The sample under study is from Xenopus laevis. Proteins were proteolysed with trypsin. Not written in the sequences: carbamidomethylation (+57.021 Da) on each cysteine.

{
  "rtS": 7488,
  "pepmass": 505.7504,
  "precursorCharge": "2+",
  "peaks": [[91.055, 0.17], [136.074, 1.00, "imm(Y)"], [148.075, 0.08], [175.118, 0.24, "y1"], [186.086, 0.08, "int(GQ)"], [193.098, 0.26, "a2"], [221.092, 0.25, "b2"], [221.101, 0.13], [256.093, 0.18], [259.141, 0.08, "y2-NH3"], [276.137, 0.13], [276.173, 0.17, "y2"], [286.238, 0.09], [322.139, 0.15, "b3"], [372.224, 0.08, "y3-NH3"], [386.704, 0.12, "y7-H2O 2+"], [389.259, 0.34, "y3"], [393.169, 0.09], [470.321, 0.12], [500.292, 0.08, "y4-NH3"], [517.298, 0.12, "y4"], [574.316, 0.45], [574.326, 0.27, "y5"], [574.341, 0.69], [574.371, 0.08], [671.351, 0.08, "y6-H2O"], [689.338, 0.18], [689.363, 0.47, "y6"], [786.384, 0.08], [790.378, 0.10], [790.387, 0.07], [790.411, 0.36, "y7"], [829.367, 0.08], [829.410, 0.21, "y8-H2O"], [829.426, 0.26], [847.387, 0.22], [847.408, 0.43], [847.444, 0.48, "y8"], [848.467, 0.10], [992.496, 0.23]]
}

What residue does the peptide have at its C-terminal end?
R, that is, arginine.

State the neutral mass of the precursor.
The calculation (m/z − 1.00728) × 2 returns 1009.486 Da.

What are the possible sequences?
YGTDGQLTR (0.99)